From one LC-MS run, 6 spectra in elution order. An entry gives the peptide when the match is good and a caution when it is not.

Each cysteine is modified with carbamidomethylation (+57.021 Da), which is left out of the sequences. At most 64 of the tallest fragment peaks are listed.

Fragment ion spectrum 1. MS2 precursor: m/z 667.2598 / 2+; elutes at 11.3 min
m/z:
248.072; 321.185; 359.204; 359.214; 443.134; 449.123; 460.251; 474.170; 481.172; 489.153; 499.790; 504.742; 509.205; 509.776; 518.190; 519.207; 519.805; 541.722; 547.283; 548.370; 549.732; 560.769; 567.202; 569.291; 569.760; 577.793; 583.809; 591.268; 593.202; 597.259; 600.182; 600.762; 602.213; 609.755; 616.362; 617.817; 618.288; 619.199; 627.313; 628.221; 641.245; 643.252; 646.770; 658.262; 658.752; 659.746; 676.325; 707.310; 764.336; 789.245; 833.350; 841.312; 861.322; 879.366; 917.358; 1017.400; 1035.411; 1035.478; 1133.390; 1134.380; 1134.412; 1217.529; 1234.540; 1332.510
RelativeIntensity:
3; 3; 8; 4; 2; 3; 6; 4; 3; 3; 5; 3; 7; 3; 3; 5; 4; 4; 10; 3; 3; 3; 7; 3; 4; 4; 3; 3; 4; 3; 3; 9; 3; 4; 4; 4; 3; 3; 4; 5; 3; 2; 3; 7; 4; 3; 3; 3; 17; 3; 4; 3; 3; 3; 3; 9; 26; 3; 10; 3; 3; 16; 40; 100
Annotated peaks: 359.204 y3 | 460.251 y4 | 547.283 y5 | 707.310 y6 | 764.336 y7 | 879.366 y8 | 1133.390 y10 | 567.202 y10++ | 1035.411 y10-H3PO4 | 658.262 precursor-H2O++ | 658.752 precursor-NH3++
Top hit: TVSS[+79.9663]DGCSTPSR - possible, 55%; TVS[+79.9663]SDGCSTPSR - possible, 45%
Species: Homo sapiens

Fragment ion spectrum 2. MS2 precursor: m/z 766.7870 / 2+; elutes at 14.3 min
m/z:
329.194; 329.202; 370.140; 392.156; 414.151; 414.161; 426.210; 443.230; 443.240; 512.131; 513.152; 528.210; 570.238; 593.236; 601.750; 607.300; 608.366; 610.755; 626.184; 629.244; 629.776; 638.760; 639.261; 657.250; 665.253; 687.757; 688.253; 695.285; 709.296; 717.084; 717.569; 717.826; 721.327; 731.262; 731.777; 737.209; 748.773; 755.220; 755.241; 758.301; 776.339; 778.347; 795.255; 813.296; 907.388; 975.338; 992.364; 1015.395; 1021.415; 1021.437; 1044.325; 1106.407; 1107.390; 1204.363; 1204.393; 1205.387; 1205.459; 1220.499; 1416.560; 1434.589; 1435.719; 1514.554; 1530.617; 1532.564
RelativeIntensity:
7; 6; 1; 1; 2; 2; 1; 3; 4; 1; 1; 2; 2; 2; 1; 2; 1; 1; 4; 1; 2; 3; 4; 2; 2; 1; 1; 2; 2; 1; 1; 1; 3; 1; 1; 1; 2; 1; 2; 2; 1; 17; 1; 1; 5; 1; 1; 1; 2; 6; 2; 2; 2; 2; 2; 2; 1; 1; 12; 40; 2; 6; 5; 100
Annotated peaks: 329.194 y3 | 443.240 y4 | 721.327 y6 | 778.347 y7 | 907.388 y8 | 1021.437 y9 | 687.757 y12++ | 731.262 y13++ | 512.131 b5 | 626.184 b6 | 755.220 b7 | 1204.393 b11 | 426.210 y4-NH3 | 638.760 y12-H3PO4++ | 414.161 b5-H3PO4 | 528.210 b6-H3PO4 | 657.250 b7-H3PO4 | 737.209 b7-H2O | 992.364 b10-H3PO4 | 1106.407 b11-H3PO4 | 1532.564 precursor | 639.261 y12-H3PO4++ M+1 | 688.253 y12++ M+1 | 1205.387 b11 M+1
Top hit: ASGS[+79.9663]ENEGDYNPGR - probable, 95%
Modified residues: phosphorylation on S4
Molecular formula: C57H86N19O29P
Mass error: +1.2 ppm
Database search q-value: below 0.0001
Species: Homo sapiens

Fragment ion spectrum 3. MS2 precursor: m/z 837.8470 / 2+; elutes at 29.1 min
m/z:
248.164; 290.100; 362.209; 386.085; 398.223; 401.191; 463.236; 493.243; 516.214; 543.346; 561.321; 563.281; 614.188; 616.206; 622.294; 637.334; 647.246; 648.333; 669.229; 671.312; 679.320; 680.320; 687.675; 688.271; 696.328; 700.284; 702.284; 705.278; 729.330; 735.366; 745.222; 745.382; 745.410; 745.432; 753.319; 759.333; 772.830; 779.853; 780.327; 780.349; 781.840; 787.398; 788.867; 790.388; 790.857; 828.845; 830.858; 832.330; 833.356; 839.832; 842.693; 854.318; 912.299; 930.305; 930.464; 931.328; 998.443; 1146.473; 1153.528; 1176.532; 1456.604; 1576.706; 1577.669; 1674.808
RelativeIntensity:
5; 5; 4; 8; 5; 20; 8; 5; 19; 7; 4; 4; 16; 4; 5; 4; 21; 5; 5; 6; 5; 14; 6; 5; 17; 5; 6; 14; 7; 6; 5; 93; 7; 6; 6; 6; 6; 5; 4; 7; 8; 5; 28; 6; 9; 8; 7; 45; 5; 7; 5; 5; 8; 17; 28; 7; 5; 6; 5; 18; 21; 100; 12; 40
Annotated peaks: 248.164 y2 | 362.209 y3 | 648.333 y6 | 745.382 y7 | 930.464 y9 | 1176.532 y11 | 1456.604 y13 | 386.085 b3 | 614.188 b5 | 745.222 b6 | 930.305 b8 | 401.191 b4-H3PO4 | 516.214 b5-H3PO4 | 647.246 b6-H3PO4 | 832.330 b8-H3PO4 | 912.299 b8-H2O | 788.867 precursor-H3PO4++ | 828.845 precursor-H2O++
Top hit: SMS[+79.9663]LDMGQPSQANTK - possible, 60%; S[+79.9663]MSLDMGQPSQANTK - possible, 40%
Species: Homo sapiens

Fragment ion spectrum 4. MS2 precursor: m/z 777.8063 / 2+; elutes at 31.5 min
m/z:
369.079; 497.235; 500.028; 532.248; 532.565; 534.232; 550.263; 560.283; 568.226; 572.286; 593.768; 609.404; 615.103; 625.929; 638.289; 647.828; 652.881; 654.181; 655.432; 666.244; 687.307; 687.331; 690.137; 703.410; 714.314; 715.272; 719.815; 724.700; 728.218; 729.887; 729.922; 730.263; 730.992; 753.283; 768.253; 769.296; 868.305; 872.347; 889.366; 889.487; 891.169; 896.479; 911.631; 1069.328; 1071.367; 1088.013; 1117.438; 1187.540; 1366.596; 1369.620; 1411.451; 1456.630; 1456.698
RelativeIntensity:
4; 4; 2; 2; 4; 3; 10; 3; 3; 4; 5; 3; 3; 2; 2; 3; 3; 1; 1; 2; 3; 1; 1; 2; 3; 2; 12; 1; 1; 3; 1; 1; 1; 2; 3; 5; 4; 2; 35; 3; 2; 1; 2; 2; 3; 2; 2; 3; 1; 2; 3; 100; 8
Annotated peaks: 572.286 y4 | 687.307 y5 | 889.366 y7 | 593.768 y10++ | 369.079 b3 | 666.244 b6 | 753.283 b7 | 868.305 b8 | 872.347 y7-NH3 | 769.296 precursor-NH3++
Top hit: SS[+79.9663]NPSISDDSYFR - possible, 50%; S[+79.9663]SNPSISDDSYFR - possible, 45%
Species: Homo sapiens

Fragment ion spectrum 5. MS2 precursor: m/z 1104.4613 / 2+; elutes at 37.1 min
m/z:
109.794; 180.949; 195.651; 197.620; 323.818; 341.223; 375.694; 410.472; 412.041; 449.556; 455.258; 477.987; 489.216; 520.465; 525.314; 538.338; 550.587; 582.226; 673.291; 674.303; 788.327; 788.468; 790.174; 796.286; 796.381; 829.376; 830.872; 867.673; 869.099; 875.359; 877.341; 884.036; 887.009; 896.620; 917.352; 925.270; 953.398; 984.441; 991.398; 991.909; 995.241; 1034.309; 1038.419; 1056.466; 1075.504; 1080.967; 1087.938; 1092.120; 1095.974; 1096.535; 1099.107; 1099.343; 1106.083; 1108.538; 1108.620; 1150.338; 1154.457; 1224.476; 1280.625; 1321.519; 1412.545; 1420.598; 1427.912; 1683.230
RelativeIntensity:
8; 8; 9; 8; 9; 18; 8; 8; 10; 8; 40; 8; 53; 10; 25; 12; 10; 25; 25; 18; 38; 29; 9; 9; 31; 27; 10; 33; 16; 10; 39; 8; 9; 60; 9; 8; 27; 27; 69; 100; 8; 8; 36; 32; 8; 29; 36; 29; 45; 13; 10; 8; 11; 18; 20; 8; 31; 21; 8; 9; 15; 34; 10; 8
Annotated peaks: 489.216 y3 | 673.291 y5 | 788.327 y6 | 875.359 y7 | 1038.419 y8 | 1224.476 y10 | 1412.545 y12 | 877.341 y15++ | 341.223 b3 | 455.258 b4 | 796.381 b7 | 984.441 b9 | 1420.598 b13
Top hit: LNINPEDGMADYSDPSY[+79.9663]VK - confident, 99%
Modified residues: phosphorylation on Y17
Molecular formula: C92H139N22O37PS
Mass error: -2.2 ppm
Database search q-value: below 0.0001
Species: Homo sapiens

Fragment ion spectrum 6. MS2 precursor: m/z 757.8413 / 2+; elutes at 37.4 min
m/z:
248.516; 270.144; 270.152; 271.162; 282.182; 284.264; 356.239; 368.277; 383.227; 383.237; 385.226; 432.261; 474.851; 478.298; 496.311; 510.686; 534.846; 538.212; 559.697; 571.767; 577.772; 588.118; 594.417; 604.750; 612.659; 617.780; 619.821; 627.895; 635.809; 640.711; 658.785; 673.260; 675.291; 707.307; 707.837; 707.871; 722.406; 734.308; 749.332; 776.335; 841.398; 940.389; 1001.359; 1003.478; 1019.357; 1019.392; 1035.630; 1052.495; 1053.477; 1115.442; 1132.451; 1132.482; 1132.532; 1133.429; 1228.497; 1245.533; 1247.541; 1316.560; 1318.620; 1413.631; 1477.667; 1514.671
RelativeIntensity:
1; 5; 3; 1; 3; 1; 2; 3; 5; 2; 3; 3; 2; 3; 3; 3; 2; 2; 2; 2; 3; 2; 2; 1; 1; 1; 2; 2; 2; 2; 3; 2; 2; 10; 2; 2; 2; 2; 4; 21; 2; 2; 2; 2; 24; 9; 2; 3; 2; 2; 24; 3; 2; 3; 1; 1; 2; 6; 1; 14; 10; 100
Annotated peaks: 432.261 y4 | 675.291 y5 | 776.335 y6 | 1019.357 y7 | 1132.451 y8 | 1245.533 y9 | 1316.560 y10 | 658.785 y10++ | 1413.631 y11 | 707.307 y11++ | 270.144 b3 | 383.227 b4 | 496.311 b5 | 1001.359 y7-H2O | 1115.442 y8-NH3 | 1228.497 y9-NH3 | 478.298 b5-H2O | 749.332 precursor-NH3++ | 1514.671 precursor | 282.182 PAI internal
Top hit: TPAILY[+79.9663]TY[+79.9663]SGLR - confident, 99%
Modified residues: phosphorylation on Y6 and phosphorylation on Y8
Molecular formula: C63H101N15O24P2
Mass error: +4.0 ppm
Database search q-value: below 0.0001
Species: Homo sapiens

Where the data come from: The sample under study is from Homo sapiens. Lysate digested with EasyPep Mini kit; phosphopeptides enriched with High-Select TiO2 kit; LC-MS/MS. Conditions of this sample: strain: HEK293T; material: cell lysate; extract: TiO2 phosphopeptide enrichment. The sample was digested using trypsin.